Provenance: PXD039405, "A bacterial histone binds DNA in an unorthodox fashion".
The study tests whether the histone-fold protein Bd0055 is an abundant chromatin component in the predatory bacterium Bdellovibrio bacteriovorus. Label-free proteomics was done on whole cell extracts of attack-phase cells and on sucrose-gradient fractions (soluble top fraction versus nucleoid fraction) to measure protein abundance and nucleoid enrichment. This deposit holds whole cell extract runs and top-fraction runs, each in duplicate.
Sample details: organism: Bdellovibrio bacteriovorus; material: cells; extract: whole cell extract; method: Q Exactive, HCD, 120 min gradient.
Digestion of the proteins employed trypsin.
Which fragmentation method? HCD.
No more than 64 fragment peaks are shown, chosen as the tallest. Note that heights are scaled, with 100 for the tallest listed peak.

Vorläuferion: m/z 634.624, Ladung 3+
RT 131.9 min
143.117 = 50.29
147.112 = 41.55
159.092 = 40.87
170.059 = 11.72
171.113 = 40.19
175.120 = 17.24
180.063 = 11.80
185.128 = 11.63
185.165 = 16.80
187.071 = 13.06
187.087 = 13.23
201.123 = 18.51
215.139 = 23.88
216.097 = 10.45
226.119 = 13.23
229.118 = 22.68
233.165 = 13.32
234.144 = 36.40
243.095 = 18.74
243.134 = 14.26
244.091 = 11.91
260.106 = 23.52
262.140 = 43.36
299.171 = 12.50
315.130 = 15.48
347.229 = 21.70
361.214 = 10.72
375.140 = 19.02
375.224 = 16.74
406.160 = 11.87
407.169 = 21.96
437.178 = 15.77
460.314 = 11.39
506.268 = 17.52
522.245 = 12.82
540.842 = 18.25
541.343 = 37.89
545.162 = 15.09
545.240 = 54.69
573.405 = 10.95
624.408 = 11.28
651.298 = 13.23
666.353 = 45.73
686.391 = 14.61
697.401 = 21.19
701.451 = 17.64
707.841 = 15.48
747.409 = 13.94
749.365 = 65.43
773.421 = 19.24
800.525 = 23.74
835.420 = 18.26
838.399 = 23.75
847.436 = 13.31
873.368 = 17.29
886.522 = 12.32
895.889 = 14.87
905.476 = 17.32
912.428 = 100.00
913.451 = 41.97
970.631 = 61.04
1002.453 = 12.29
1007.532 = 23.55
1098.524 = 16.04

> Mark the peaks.
mz,ion
147.112,y1
159.092,imm W
260.106,b2
262.140,y2
315.130,internal QDA
375.224,y3
407.169,internal YGW
506.268,y4
545.240,b5
749.365,y6
873.368,b8-H2O
912.428,y7
1098.524,y9

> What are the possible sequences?
  MQDAVMQSVYGWMIDK | 0.99

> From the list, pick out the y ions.
y1, y2, y3, y4, y6, y7 and y9.

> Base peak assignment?
The annotation at m/z 912.428 is y7, which stands for the last 7 residues (YGWMIDK), charge 1+.